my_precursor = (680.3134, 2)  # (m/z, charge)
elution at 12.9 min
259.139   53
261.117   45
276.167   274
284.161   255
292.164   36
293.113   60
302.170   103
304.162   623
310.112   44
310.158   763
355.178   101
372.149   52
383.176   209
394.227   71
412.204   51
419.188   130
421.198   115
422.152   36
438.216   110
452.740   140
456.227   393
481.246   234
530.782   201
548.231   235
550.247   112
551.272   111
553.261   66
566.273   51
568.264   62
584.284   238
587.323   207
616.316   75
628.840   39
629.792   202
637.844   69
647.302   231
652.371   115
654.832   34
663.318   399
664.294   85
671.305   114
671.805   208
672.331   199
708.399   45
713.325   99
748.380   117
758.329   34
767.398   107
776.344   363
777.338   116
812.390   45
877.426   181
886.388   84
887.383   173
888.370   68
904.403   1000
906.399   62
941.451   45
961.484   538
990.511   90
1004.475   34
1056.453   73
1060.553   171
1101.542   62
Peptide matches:
1. TK[+226.0776]QEVEDER 0.90
Molecular formula: C55H90N16O22S | Precursor error: -1.0 ppm | Protein's organism: Myxococcus xanthus
Fragment annotation:
259.139   53 [?]
261.117   45 [?]
276.167   274 [?]
284.161   255 [?]
292.164   36 [?]
293.113   60 [?]
302.170   103 [?]
304.162   623 [y2]
310.112   44 [?]
310.158   763 [?]
355.178   101 [?]
372.149   52 [?]
383.176   209 [?]
394.227   71 [?]
412.204   51 [?]
419.188   130 [y3]
421.198   115 [?]
422.152   36 [?]
438.216   110 [b2-H2O]
452.740   140 [?]
456.227   393 [b2]
481.246   234 [?]
530.782   201 [?]
548.231   235 [y4]
550.247   112 [?]
551.272   111 [?]
553.261   66 [?]
566.273   51 [b3-H2O]
568.264   62 [?]
584.284   238 [b3]
587.323   207 [?]
616.316   75 [?]
628.840   39 [?]
629.792   202 [y8^2]
637.844   69 [?]
647.302   231 [y5]
652.371   115 [?]
654.832   34 [?]
663.318   399 [?]
664.294   85 [?]
671.305   114 [parent-H2O^2]
671.805   208 [parent-NH3^2]
672.331   199 [?]
708.399   45 [?]
713.325   99 [b4]
748.380   117 [?]
758.329   34 [y6-H2O]
767.398   107 [?]
776.344   363 [y6]
777.338   116 [?]
812.390   45 [b5]
877.426   181 [?]
886.388   84 [y7-H2O]
887.383   173 [y7-NH3]
888.370   68 [?]
904.403   1000 [y7]
906.399   62 [?]
941.451   45 [b6]
961.484   538 [?]
990.511   90 [?]
1004.475   34 [?]
1056.453   73 [b7]
1060.553   171 [?]
1101.542   62 [?]

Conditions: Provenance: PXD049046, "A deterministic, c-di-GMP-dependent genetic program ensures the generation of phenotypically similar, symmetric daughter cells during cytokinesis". Sample: Myxococcus xanthus. Experimental condition: material: cells; treatment: biotin 100 µM and cephalexin 35 µg/ml; time: 4 h; medium: 1% CTT liquid medium; extract: streptavidin enrichment of biotinylated proteins, on-bead tryptic digest. Protease used: trypsin. MS2 spectra: HCD, acquired on Orbitrap Exploris 480.